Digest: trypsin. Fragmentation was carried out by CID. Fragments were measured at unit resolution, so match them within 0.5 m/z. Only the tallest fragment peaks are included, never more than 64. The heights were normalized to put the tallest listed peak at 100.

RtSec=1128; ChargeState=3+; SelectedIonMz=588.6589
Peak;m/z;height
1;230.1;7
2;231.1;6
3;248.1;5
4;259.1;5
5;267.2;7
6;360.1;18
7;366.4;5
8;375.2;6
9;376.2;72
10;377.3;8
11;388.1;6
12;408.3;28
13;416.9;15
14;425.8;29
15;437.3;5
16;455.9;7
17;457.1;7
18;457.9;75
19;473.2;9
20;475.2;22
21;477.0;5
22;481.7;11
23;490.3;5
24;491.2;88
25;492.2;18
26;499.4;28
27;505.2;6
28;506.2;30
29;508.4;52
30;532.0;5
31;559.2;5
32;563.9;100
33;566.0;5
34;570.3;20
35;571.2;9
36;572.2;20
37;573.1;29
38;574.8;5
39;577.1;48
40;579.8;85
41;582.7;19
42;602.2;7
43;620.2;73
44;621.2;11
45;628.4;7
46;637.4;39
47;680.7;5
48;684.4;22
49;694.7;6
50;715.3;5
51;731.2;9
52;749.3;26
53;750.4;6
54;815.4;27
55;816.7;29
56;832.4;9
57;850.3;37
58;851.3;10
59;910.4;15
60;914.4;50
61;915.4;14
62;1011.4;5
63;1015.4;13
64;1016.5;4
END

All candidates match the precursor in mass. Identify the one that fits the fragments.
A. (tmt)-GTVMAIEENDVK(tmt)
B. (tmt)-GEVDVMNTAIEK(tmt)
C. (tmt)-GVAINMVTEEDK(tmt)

Answer: C

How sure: firm, 99%
Explained peaks: y1 +K(tmt) 376.2, y2 +D 491.2, y3 +E 620.2, y4 +E 749.3, y4++ 375.2, y5 +T 850.3, y5++ 425.8, y6++ +V 475.2, b3 +(tmt)-GVA 457.1, b4 +I 570.3, b5 +N 684.4, b6 +M 815.4, b6++ 408.3, b7 +V 914.4, b7++ 457.9, b8 +T 1015.4, b8++ 508.4, b9++ +E 573.1, b10++ +E 637.4, b11++ +D 694.7, y2-H2O 473.2, y3-H2O 602.2, y4-H2O 731.2, y5-H2O 832.4, b8-H2O++ 499.4, b9-H2O++ 563.9, b10-H2O++ 628.4, a1 259.1, p-H2O+++ 582.7, y1 isotope 377.3, y2 isotope 492.2, b4 isotope 571.2, y3 isotope 621.2, y4 isotope 750.4, y5 isotope 851.3, b7 isotope 915.4, b8 isotope 1016.5